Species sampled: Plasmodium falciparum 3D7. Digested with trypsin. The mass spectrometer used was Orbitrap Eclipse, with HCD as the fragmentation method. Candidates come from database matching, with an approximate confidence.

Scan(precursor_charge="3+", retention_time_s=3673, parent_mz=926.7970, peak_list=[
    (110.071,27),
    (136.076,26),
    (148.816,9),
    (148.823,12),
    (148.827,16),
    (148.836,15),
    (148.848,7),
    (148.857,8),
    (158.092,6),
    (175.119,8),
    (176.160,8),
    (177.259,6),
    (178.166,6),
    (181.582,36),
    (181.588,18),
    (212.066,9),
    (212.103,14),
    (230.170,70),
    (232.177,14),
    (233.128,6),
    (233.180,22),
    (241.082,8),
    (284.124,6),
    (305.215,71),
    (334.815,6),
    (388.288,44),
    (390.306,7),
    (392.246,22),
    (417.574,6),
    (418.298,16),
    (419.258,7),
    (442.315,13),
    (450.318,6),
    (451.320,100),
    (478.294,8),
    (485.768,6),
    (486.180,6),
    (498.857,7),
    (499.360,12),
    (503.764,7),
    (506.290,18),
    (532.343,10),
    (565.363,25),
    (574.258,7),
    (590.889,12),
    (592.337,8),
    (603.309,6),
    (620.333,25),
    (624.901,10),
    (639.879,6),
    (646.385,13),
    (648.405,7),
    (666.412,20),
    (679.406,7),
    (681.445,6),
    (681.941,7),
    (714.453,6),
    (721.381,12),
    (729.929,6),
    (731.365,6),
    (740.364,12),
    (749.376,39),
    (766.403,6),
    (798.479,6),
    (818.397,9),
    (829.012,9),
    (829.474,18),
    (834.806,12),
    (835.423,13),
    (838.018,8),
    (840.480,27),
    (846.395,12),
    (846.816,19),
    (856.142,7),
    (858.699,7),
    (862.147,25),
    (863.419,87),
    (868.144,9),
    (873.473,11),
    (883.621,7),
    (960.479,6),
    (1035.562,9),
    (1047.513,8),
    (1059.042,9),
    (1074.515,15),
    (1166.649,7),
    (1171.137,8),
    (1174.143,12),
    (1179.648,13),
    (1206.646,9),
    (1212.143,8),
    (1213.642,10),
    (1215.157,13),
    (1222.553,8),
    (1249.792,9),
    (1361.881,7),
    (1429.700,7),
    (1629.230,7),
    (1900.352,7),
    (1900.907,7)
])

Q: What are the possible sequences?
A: (tmtpro)-SNNENPNM(ox)LS(ph)NS(ph)LK(tmtpro)K(tmtpro), probability 0.99

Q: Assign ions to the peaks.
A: 451.320 [y1 +K(tmtpro)], 883.621 [y2 +K(tmtpro)], 442.315 [y2²⁺], 498.857 [y3²⁺ +L], 392.246 [b1 +(tmtpro)-S], 506.290 [b2 +N], 620.333 [b3 +N], 749.376 [b4 +E], 863.419 [b5 +N], 960.479 [b6 +P], 1074.515 [b7 +N], 603.309 [b3-NH3], 731.365 [b4-H2O], 846.395 [b5-NH3], 478.294 [a2], 592.337 [a3], 721.381 [a4], 835.423 [a5], 305.215 [tag ion]

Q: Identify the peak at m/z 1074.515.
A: The ion b7 accounts for m/z 1074.515: the first 7 residues (SNNENPN), charge 1+.

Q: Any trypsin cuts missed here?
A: The sequence shows 1: after K14.

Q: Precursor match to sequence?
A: Computed m/z 926.7953, giving +1.8 ppm error.